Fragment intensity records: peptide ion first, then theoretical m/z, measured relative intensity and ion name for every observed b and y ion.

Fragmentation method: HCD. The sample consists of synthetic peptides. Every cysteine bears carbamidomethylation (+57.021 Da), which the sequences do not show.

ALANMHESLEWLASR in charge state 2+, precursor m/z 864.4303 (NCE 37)
175.119|280 [y1]; 185.128|529 [b2]; 256.166|180 [b3]
262.151|120 [y2]; 333.188|230 [y3]; 370.208|190 [b4]
446.272|190 [y4]; 501.249|110 [b5]; 614.309|270 [y10^2]
632.352|480 [y5]; 638.308|120 [b6]; 679.830|50 [y11^2]
736.851|50 [y12^2]; 761.394|270 [y6]; 767.350|90 [b7]
772.370|90 [y13^2]; 828.912|20 [y14^2]; 854.383|50 [b8]
874.478|210 [y7]; 961.510|999 [y8]; 967.467|40 [b9]
1090.553|999 [y9]; 1096.509|80 [b10]; 1227.612|739 [y10]
1282.589|10 [b11]; 1358.652|150 [y11]; 1472.695|70 [y12]
1543.732|50 [y13]

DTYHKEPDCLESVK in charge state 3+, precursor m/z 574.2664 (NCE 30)
147.113|819 [y1]; 217.082|400 [b2]; 246.181|120 [y2]
288.174|20 [y5^2]; 333.213|320 [y3]; 368.189|60 [y6^2]
380.145|10 [b3]; 387.674|180 [b6^2]; 436.201|170 [b7^2]
462.256|280 [y4]; 474.229|739 [y8^2]; 493.714|460 [b8^2]
517.204|160 [b4]; 575.340|320 [y5]; 602.798|440 [y10^2]
630.272|170 [b10^2]; 645.299|120 [b5]; 671.327|999 [y11^2]
694.793|170 [b11^2]; 735.371|440 [y6]; 738.309|230 [b12^2]
752.859|480 [y12^2]; 774.342|290 [b6]; 787.843|60 [b13^2]
803.383|20 [y13^2]; 850.398|140 [y7]; 947.450|320 [y8]
986.421|30 [b8]; 1076.493|110 [y9]; 1204.588|50 [y10]

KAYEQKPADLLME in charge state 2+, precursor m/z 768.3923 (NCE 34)
148.060|468 [y1]; 200.139|228 [b2]; 279.101|999 [y2]
363.203|228 [b3]; 392.185|63 [y3]; 423.229|25 [b7^2]
458.748|164 [b8^2]; 492.245|177 [b4]; 516.261|480 [b9^2]
572.803|670 [b10^2]; 620.304|291 [b5]; 629.346|253 [b11^2]
694.866|63 [b12^2]; 748.399|455 [b6]; 788.386|139 [y7]
845.452|25 [b7]; 916.481|152 [y8]; 1031.516|164 [b9]
1144.600|152 [b10]; 1173.582|13 [y10]; 1257.684|114 [b11]
1336.645|25 [y11]

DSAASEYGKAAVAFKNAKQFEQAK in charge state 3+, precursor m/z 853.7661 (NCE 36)
147.113|300 [y1]; 203.066|599 [b2]; 218.150|375 [y2]
274.103|999 [b3]; 345.140|549 [b4]; 346.208|250 [y3]
432.173|150 [b5]; 439.740|25 [y7^2]; 475.251|250 [y4]
490.720|25 [b10^2]; 532.280|150 [y9^2]; 561.215|125 [b6]
596.328|125 [y10^2]; 622.320|350 [y5]; 669.862|100 [y11^2]
705.380|125 [y12^2]; 724.278|50 [b7]; 750.378|350 [y6]
754.915|75 [y13^2]; 790.433|125 [y14^2]; 805.894|25 [b16^2]
825.952|200 [y15^2]; 878.473|300 [y7]; 889.999|75 [y16^2]
918.510|300 [y17^2]; 949.510|225 [y8]; 980.432|75 [b10]
1000.042|275 [y18^2]; 1051.469|75 [b11]; 1063.553|375 [y9]
1064.563|325 [y19^2]; 1108.079|250 [y20^2]; 1143.598|75 [y21^2]
1150.537|50 [b12]; 1191.648|125 [y10]; 1221.575|25 [b13]
1338.716|100 [y11]; 1409.754|125 [y12]

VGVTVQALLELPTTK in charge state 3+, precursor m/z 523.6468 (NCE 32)
147.113|226 [y1]; 157.097|322 [b2]; 223.634|107 [y4^2]
256.166|97 [b3]; 357.213|398 [b4]; 446.261|612 [y4]
456.282|301 [b5]; 457.781|86 [y8^2]; 559.345|301 [y5]
584.340|462 [b6]; 655.377|988 [b7]; 688.388|666 [y6]
768.461|376 [b8]; 801.472|999 [y7]; 914.556|279 [y8]
985.593|193 [y9]

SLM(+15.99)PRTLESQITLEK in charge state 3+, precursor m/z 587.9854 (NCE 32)
147.113|312 [y1]; 201.123|312 [b2]; 276.155|187 [y2]
348.159|62 [b3]; 389.239|112 [y3]; 409.735|12 [y7^2]
472.747|12 [b8^2]; 490.287|250 [y4]; 530.798|25 [y9^2]
581.322|37 [y10^2]; 603.371|175 [y5]; 636.834|25 [b11^2]
659.372|25 [y11^2]; 687.358|25 [b12^2]; 707.899|999 [y12^2]
731.430|50 [y6]; 781.416|712 [y13^2]; 815.444|37 [b7]
818.462|137 [y7]; 944.487|75 [b8]; 947.504|87 [y8]
1031.519|25 [b9]; 1159.578|25 [b10]; 1161.636|12 [y10]

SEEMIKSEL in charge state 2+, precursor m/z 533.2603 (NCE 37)
132.102|180 [y1]; 217.082|999 [b2]; 346.124|375 [b3]
348.177|42 [y3]; 476.271|611 [y4]; 477.165|69 [b4]
589.356|139 [y5]; 718.344|55 [b6]; 720.396|69 [y6]
805.376|28 [b7]; 849.439|55 [y7]

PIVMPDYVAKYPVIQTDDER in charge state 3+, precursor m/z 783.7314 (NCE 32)
175.119|160 [y1]; 211.144|659 [b2]; 304.162|470 [y2]
310.213|609 [b3]; 419.188|200 [y3]; 441.253|120 [b4]
536.767|70 [y9^2]; 635.263|110 [y5]; 763.322|90 [y6]
816.396|70 [b7]; 848.931|110 [y14^2]; 876.406|180 [y7]
906.444|60 [y15^2]; 954.971|160 [y16^2]; 975.474|100 [y8]
1020.491|120 [y17^2]; 1070.025|130 [y18^2]; 1072.527|999 [y9]
1235.590|450 [y10]; 1363.685|200 [y11]; 1434.722|220 [y12]
1533.791|80 [y13]

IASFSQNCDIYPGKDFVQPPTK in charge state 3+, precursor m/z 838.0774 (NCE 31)
147.113|30 [y1]; 185.128|350 [b2]; 248.160|20 [y2]
272.160|150 [b3]; 345.213|130 [y3]; 442.266|999 [y4]
530.295|30 [y9^2]; 558.806|30 [y10^2]; 570.325|80 [y5]
607.332|310 [y11^2]; 669.393|40 [y6]; 688.864|120 [y12^2]
745.406|30 [y13^2]; 748.362|10 [b7]; 802.920|20 [y14^2]
816.461|80 [y7]; 882.935|50 [y15^2]; 931.488|100 [y8]
939.956|100 [y16^2]; 1003.986|30 [y17^2]; 1023.420|30 [b9]
1047.502|130 [y18^2]; 1059.583|20 [y9]; 1116.605|60 [y10]
1121.036|40 [y19^2]; 1136.504|10 [b10]; 1164.552|60 [y20^2]
1200.070|30 [y21^2]; 1213.658|410 [y11]; 1376.721|110 [y12]
1489.805|30 [y13]; 1604.832|20 [y14]

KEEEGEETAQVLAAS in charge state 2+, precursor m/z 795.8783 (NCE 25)
177.087|130 [y2]; 248.124|80 [y3]; 361.208|110 [y4]
387.187|30 [b3]; 460.277|60 [y5]; 502.214|60 [b9^2]
516.230|60 [b4]; 566.244|480 [b10^2]; 588.335|30 [y6]
615.778|999 [b11^2]; 672.320|529 [b12^2]; 702.294|80 [b6]
707.838|480 [b13^2]; 743.357|190 [b14^2]; 831.337|70 [b7]
932.384|60 [b8]; 1003.421|120 [b9]; 1131.480|350 [b10]
1230.548|420 [b11]; 1343.633|130 [b12]; 1414.670|50 [b13]

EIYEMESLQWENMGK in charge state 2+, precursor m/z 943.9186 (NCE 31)
147.113|390 [y1]; 204.134|390 [y2]; 243.134|839 [b2]
335.175|290 [y3]; 406.197|340 [b3]; 449.218|999 [y4]
535.240|220 [b4]; 578.260|699 [y5]; 764.340|759 [y6]
892.398|290 [y7]; 1005.482|270 [y8]; 1092.514|929 [y9]
1352.597|280 [y11]

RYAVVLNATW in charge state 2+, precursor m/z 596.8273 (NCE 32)
205.097|999 [y1]; 295.176|40 [b5^2]; 306.145|410 [y2]
351.719|110 [b6^2]; 408.740|70 [b7^2]; 444.259|130 [b8^2]
490.277|190 [b4]; 494.782|40 [b9^2]; 589.346|639 [b5]
702.430|480 [b6]; 816.473|589 [b7]; 873.483|50 [y8]
887.510|579 [b8]; 988.557|739 [b9]

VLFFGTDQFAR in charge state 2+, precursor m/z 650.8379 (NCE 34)
175.119|100 [y1]; 213.160|659 [b2]; 246.156|40 [y2]
360.228|130 [b3]; 393.224|50 [y3]; 471.227|30 [y8^2]
521.283|320 [y4]; 636.310|110 [y5]; 737.358|140 [y6]
794.379|999 [y7]; 941.448|699 [y8]; 1088.516|599 [y9]
1201.600|50 [y10]

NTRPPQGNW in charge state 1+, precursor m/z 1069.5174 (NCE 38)
216.098|110 [b2]; 372.199|360 [b3]; 504.220|40 [y4]
601.273|210 [y5]; 698.326|999 [y6]; 751.385|40 [b7]
854.427|50 [y7]